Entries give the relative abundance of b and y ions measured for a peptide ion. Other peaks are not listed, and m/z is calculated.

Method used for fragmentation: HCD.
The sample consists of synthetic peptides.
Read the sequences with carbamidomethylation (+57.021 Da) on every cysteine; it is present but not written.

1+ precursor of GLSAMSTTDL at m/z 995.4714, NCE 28
247.1288; 0.167 "y2+" | 258.1448; 0.214 "b3+" | 329.1819; 1.000 "b4+" | 348.1765; 0.238 "y3+"
449.2242; 0.217 "y4+" | 460.2224; 0.700 "b5+" | 536.2562; 0.218 "y5+" | 547.2545; 0.578 "b6+"
648.3021; 0.218 "b7+" | 667.2967; 0.373 "y6+" | 749.3498; 0.183 "b8+" | 864.3768; 0.419 "b9+"

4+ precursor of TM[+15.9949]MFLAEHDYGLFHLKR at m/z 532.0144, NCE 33
175.1190; 0.722 "y1+" | 234.1466; 0.142 "y5+++" | 249.0903; 0.687 "b2+" | 277.1821; 0.438 "y4++"
303.2139; 0.233 "y2+" | 350.7163; 0.191 "y5++" | 380.1308; 0.166 "b3+" | 407.2583; 0.049 "y6++"
416.2980; 0.760 "y3+" | 429.2315; 0.358 "y10+++" | 435.7690; 0.159 "y7++" | 472.2457; 0.059 "y11+++"
495.9247; 0.351 "y12+++" | 517.3007; 0.406 "y8++" | 533.6194; 0.476 "y13+++" | 553.3569; 0.619 "y4+"
574.8142; 0.431 "y9++" | 582.6423; 0.427 "y14+++" | 626.3224; 0.320 "y15+++" | 643.3436; 1.000 "y10++"
700.4253; 0.485 "y5+" | 707.8649; 0.451 "y11++" | 743.3835; 0.980 "y12++" | 799.9255; 0.832 "y13++"
813.5094; 0.053 "y6+" | 870.5308; 0.361 "y7+" | 873.4597; 0.465 "y14++" | 1033.5941; 0.366 "y8+"
1148.6211; 0.282 "y9+" | 1285.6801; 0.063 "y10+"

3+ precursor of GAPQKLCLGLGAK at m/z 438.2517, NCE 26
129.0659; 0.154 "b2+" | 147.1128; 0.071 "y1+" | 218.1499; 0.018 "y2+" | 226.1186; 0.163 "b3+"
275.1714; 0.053 "y3+" | 359.6995; 0.006 "y7++" | 388.2554; 0.030 "y4+" | 416.2415; 0.004 "y8++"
445.2769; 0.139 "y5+" | 463.2498; 0.022 "b9++" | 480.2890; 0.096 "y9++" | 519.7919; 0.021 "b10++"
544.3182; 0.123 "y10++" | 558.3610; 0.066 "y6+" | 592.8446; 1.000 "y11++" | 718.3916; 0.089 "y7+"
755.3868; 0.004 "b7+" | 831.4757; 0.116 "y8+" | 925.4924; 0.020 "b9+" | 959.5707; 0.149 "y9+"
1038.5764; 0.011 "b10+" | 1087.6293; 0.013 "y10+"

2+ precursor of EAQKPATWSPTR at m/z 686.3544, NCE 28
175.1190; 0.018 "y1+" | 201.0870; 0.020 "b2+" | 329.1456; 0.121 "b3+" | 373.2194; 0.030 "y3+"
457.2405; 0.026 "b4+" | 458.2378; 0.020 "y8++" | 460.2514; 0.039 "y4+" | 522.2853; 0.108 "y9++"
554.2933; 0.007 "b5+" | 586.3146; 0.035 "y10++" | 621.8331; 0.066 "y11++" | 625.3304; 0.009 "b6+"
646.3307; 0.038 "y5+" | 726.3781; 0.006 "b7+" | 747.3784; 0.036 "y6+" | 818.4155; 0.035 "y7+"
912.4574; 0.008 "b8+" | 915.4683; 1.000 "y8+" | 999.4894; 0.010 "b9+" | 1043.5632; 0.089 "y9+"
1171.6218; 0.011 "y10+" | 1197.5898; 0.007 "b11+"

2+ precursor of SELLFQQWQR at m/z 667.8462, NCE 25
175.1190; 0.110 "y1+" | 217.0819; 0.412 "b2+" | 303.1775; 0.108 "y2+" | 330.1660; 0.684 "b3+"
373.1906; 0.007 "y5++" | 443.2500; 0.219 "b4+" | 446.7249; 0.073 "y6++" | 489.2568; 0.166 "y3+"
503.2669; 0.074 "y7++" | 559.8089; 0.220 "y8++" | 590.3184; 0.079 "b5+" | 617.3154; 0.259 "y4+"
624.3302; 0.007 "y9++" | 718.3770; 0.031 "b6+" | 745.3740; 0.500 "y5+" | 846.4356; 0.032 "b7+"
892.4424; 1.000 "y6+" | 1005.5265; 0.441 "y7+" | 1032.5149; 0.028 "b8+" | 1118.6106; 0.176 "y8+"
1160.5735; 0.024 "b9+"

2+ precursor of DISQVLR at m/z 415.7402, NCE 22
175.1190; 0.039 "y1+" | 229.1183; 0.288 "b2+" | 258.1686; 0.007 "y4++" | 288.2030; 0.057 "y2+"
301.6847; 0.106 "y5++" | 316.1503; 0.032 "b3+" | 358.2267; 0.015 "y6++" | 387.2714; 0.105 "y3+"
444.2089; 0.009 "b4+" | 515.3300; 0.098 "y4+" | 543.2773; 0.012 "b5+" | 602.3621; 1.000 "y5+"
656.3614; 0.002 "b6+" | 715.4461; 0.001 "y6+"

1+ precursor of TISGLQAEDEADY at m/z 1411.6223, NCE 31
215.1390; 0.661 "b2+" | 297.1081; 0.156 "y2+" | 302.1711; 0.298 "b3+" | 359.1925; 1.000 "b4+"
472.2766; 0.750 "b5+" | 600.3351; 0.414 "b6+" | 671.3723; 0.753 "b7+" | 741.2574; 0.394 "y6+"
800.4149; 0.208 "b8+" | 915.4418; 0.336 "b9+" | 940.3530; 0.265 "y8+"

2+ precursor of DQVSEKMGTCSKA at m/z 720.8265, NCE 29
218.1499; 0.121 "y2+" | 244.0928; 1.000 "b2+" | 305.1819; 0.075 "y3+" | 343.1612; 0.246 "b3+"
430.1932; 0.061 "b4+" | 465.2126; 0.061 "y4+" | 549.7495; 0.102 "y10++" | 559.2358; 0.029 "b5+"
566.2603; 0.029 "y5+" | 599.2838; 0.260 "y11++" | 623.2817; 0.166 "y6+" | 663.3130; 0.234 "y12++"
676.3027; 0.053 "b12++" | 754.3222; 0.197 "y7+" | 818.3713; 0.090 "b7+" | 875.3928; 0.034 "b8+"
882.4172; 0.167 "y8+" | 1011.4598; 0.121 "y9+" | 1098.4918; 0.468 "y10+" | 1136.4711; 0.040 "b10+"
1197.5602; 0.155 "y11+" | 1223.5031; 0.049 "b11+"

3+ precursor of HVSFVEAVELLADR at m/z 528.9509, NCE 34
175.1190; 0.420 "y1+" | 237.1346; 0.234 "b2+" | 237.6372; 0.066 "y4++" | 285.6554; 0.056 "b5++"
290.1459; 0.171 "y2+" | 294.1792; 0.024 "y5++" | 324.1666; 0.056 "b3+" | 350.1767; 0.186 "b6++"
361.1830; 0.825 "y3+" | 385.6952; 0.287 "b7++" | 408.2347; 0.009 "y7++" | 435.2294; 0.122 "b8++"
471.2350; 0.260 "b4+" | 474.2671; 0.971 "y4+" | 499.7507; 0.038 "b9++" | 556.2928; 0.005 "b10++"
570.3035; 0.356 "b5+" | 587.3511; 0.847 "y5+" | 631.3430; 0.033 "y11++" | 699.3461; 0.664 "b6+"
716.3937; 1.000 "y6+" | 770.3832; 0.755 "b7+" | 815.4622; 0.188 "y7+" | 869.4516; 0.153 "b8+"
886.4993; 0.095 "y8+" | 998.4942; 0.225 "b9+" | 1015.5419; 0.030 "y9+" | 1111.5782; 0.031 "b10+"

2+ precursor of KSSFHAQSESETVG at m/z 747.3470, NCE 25
175.1077; 0.067 "y2+" | 276.1554; 0.064 "y3+" | 587.2936; 0.058 "b5+" | 609.7729; 0.207 "b11++"
658.3307; 0.078 "b6+" | 660.2968; 0.963 "b12++" | 709.8309; 1.000 "b13++" | 786.3893; 0.092 "b7+"
1002.4639; 0.084 "b9+" | 1044.4592; 0.049 "y10+" | 1218.5386; 0.079 "b11+" | 1319.5862; 0.063 "b12+"

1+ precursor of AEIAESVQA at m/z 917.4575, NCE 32
201.0870; 0.991 "b2+" | 218.1135; 0.264 "y2+" | 314.1711; 1.000 "b3+" | 317.1819; 0.055 "y3+"
385.2082; 0.427 "b4+" | 404.2140; 0.036 "y4+" | 514.2507; 0.146 "b5+" | 533.2566; 0.017 "y5+"
601.2828; 0.123 "b6+" | 604.2937; 0.008 "y6+" | 700.3512; 0.020 "b7+"

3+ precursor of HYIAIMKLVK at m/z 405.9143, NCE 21
147.1128; 0.448 "y1+" | 244.1838; 0.054 "y4++" | 246.1812; 0.076 "y2+" | 301.1295; 0.194 "b2+"
309.7040; 0.281 "y5++" | 359.2653; 0.230 "y3+" | 366.2460; 0.107 "y6++" | 414.2136; 0.291 "b3+"
429.2387; 0.106 "b7++" | 458.3066; 0.110 "y8++" | 485.2507; 1.000 "b4+" | 485.7808; 0.294 "b8++"
487.3603; 0.453 "y4+" | 535.3150; 0.435 "b9++" | 539.8383; 0.396 "y9++" | 598.3348; 0.575 "b5+"
618.4008; 0.725 "y5+" | 729.3752; 0.213 "b6+"

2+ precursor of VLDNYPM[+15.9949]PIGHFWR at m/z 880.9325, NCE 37
175.1190; 0.181 "y1+" | 213.1598; 0.265 "b2+" | 328.1867; 0.180 "b3+" | 361.1983; 0.133 "y2+"
442.2296; 0.076 "b4+" | 456.7456; 0.121 "y7++" | 508.2667; 0.142 "y3+" | 530.2633; 0.021 "y8++"
578.7897; 0.059 "y9++" | 605.2930; 0.092 "b5+" | 645.3256; 0.130 "y4+" | 702.3457; 0.375 "b6+"
702.3470; 0.375 "y5+" | 815.4311; 0.073 "y6+" | 912.4839; 1.000 "y7+" | 1059.5179; 0.033 "b9+"
1059.5193; 0.033 "y8+" | 1156.5720; 0.178 "y9+" | 1319.6354; 0.012 "y10+"

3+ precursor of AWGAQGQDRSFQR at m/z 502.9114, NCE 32
175.1190; 0.031 "y1+" | 258.1237; 0.062 "b2+" | 303.1775; 0.005 "y2+" | 315.1452; 0.015 "b3+"
347.1932; 0.047 "y5++" | 386.1823; 0.002 "b4+" | 404.7067; 0.002 "y6++" | 450.2459; 0.006 "y3+"
468.7359; 0.003 "y7++" | 497.2467; 0.047 "y8++" | 537.2780; 0.015 "y4+" | 561.2759; 0.052 "y9++"
596.7945; 0.077 "y10++" | 625.3052; 1.000 "y11++" | 693.3791; 0.008 "y5+" | 718.3449; 0.040 "y12++"